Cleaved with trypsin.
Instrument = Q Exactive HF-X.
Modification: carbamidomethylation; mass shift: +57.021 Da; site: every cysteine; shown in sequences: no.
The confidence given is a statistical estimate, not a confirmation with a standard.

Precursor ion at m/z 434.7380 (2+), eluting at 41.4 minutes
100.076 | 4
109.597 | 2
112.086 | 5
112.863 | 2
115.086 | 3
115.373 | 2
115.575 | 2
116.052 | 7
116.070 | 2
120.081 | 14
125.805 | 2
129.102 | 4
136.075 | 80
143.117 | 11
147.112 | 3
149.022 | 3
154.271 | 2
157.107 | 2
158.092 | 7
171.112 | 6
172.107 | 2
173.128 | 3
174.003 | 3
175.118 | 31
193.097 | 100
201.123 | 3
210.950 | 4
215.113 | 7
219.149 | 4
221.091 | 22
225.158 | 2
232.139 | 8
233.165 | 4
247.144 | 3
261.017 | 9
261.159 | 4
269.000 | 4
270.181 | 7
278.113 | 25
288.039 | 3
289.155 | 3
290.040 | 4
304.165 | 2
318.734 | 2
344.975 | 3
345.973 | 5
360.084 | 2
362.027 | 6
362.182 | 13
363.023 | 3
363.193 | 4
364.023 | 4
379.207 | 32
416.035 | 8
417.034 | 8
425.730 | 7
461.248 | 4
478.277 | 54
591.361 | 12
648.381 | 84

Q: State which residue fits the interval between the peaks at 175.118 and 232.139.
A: Subtraction gives 57.021, which matches the residue mass of glycine (G) (57.021).

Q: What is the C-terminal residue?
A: R (arginine).

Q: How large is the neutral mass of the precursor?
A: The neutral mass is 867.461 Da, from (m/z − 1.00728) × 2.

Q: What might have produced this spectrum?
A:
1. GYGLVFGR, 99%

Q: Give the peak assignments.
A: {"immonium R-NH3": 112.086, "immonium F": 120.081, "immonium Y": 136.075, "internal-GL-CO": 143.117, "y1-H2O": 157.107, "y1-NH3": 158.092, "internal-GL": 171.112, "y1": 175.118, "a2": 193.097, "y2-NH3": 215.113, "internal-VF-CO": 219.149, "b2": 221.091, "y2": 232.139, "internal-VF": 247.144, "internal-GLV": 270.181, "b3": 278.113, "internal-VFG": 304.165, "y3-NH3": 362.182, "y3": 379.207, "prec-H2O++": 425.730, "y4-NH3": 461.248, "y4": 478.277, "y5": 591.361, "y6": 648.381}

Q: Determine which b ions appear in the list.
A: b2 and b3.

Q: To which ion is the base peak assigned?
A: m/z 193.097 is labelled a2, which refers to the first 2 residues (GY), charge 1+, minus CO.

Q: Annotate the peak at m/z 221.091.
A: m/z: 221.091 | Ion: b2 | Description: the first 2 residues (GY), charge 1+